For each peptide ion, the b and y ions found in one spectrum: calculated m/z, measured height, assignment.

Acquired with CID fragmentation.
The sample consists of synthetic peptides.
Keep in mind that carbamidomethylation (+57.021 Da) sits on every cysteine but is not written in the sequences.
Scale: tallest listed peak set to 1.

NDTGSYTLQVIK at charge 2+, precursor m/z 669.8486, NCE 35
230.077, 0.204 (b2)
260.197, 0.094 (y2)
331.125, 0.112 (b3)
359.265, 0.149 (y3)
388.146, 0.054 (b4)
432.763, 0.003 (y7^2+)
475.178, 0.139 (b5)
476.279, 0.017 (y8^2+)
487.324, 0.319 (y4)
504.790, 0.013 (y9^2+)
555.314, 0.207 (y10^2+)
600.408, 0.215 (y5)
612.827, 0.069 (y11^2+)
638.242, 0.116 (b6)
701.456, 0.481 (y6)
739.289, 0.081 (b7)
852.373, 0.104 (b8)
864.519, 0.486 (y7)
951.551, 0.284 (y8)
980.432, 0.121 (b9)
1008.572, 1.000 (y9)
1079.500, 0.180 (b10)
1109.620, 0.673 (y10)
1192.584, 0.299 (b11)

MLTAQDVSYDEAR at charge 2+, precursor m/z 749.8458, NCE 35
245.132, 0.046 (b2)
246.156, 0.040 (y2)
346.180, 0.095 (b3)
375.199, 0.055 (y3)
417.217, 0.040 (b4)
420.198, 0.001 (y7^2+)
490.226, 0.193 (y4)
541.741, 0.085 (y9^2+)
545.275, 0.100 (b5)
577.260, 0.016 (y10^2+)
627.784, 0.344 (y11^2+)
653.289, 0.237 (y5)
660.302, 0.126 (b6)
684.326, 0.067 (y12^2+)
740.321, 1.000 (y6)
759.371, 0.069 (b7)
839.389, 0.259 (y7)
846.403, 0.098 (b8)
954.416, 0.496 (y8)
1009.466, 0.051 (b9)
1082.475, 0.394 (y9)
1124.493, 0.037 (b10)
1153.512, 0.238 (y10)
1253.535, 0.038 (b11)
1254.560, 0.306 (y11)
1324.573, 0.015 (b12)
1367.644, 0.009 (y12)

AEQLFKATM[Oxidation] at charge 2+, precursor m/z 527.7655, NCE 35
166.053, 0.124 (y1)
201.087, 0.186 (b2)
267.101, 0.147 (y2)
307.154, 0.005 (y5^2+)
329.146, 0.415 (b3)
338.138, 0.136 (y3)
359.200, 0.002 (b6^2+)
427.726, 0.994 (y7^2+)
442.230, 0.456 (b4)
445.243, 0.014 (b8^2+)
466.233, 0.432 (y4)
492.247, 0.045 (y8^2+)
589.298, 0.292 (b5)
613.301, 1.000 (y5)
717.393, 0.070 (b6)
726.385, 0.652 (y6)
788.430, 0.191 (b7)
854.444, 0.313 (y7)
889.478, 0.353 (b8)

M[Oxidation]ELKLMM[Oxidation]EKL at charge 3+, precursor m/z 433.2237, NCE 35
132.102, 0.084 (y1)
195.123, 0.047 (y3^2+)
260.197, 0.128 (y2)
277.085, 0.113 (b2)
316.178, 0.023 (b5^2+)
334.161, 0.056 (y5^2+)
389.239, 0.183 (y3)
390.169, 0.148 (b3)
390.703, 0.517 (y6^2+)
454.751, 0.498 (y7^2+)
455.216, 0.193 (b7^2+)
511.293, 1.000 (y8^2+)
518.264, 0.012 (b4)
536.275, 0.018 (y4)
575.814, 0.275 (y9^2+)
583.785, 0.240 (b9^2+)
631.348, 0.018 (b5)
667.315, 0.029 (y5)
762.389, 0.026 (b6)
780.399, 0.038 (y6)
908.494, 0.002 (y7)
909.424, 0.005 (b7)
1021.578, 0.001 (y8)
1038.467, 0.023 (b8)

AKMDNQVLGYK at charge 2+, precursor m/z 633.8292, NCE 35
200.139, 0.087 (b2)
280.628, 0.001 (b5^2+)
290.179, 0.001 (y5^2+)
310.176, 0.039 (y2)
331.180, 0.070 (b3)
354.208, 0.002 (y6^2+)
367.198, 0.199 (y3)
394.192, 0.005 (b7^2+)
411.229, 0.006 (y7^2+)
446.207, 0.144 (b4)
468.743, 0.013 (y8^2+)
479.245, 0.008 (b9^2+)
480.282, 0.173 (y4)
534.263, 0.018 (y9^2+)
560.250, 0.053 (b5)
560.776, 0.053 (b10^2+)
579.350, 0.083 (y5)
598.311, 0.154 (y10^2+)
688.308, 0.068 (b6)
707.409, 0.069 (y6)
787.377, 0.070 (b7)
821.452, 0.301 (y7)
900.461, 0.143 (b8)
936.479, 0.404 (y8)
957.482, 0.070 (b9)
1067.519, 1.000 (y9)
1120.546, 0.113 (b10)
1195.614, 0.004 (y10)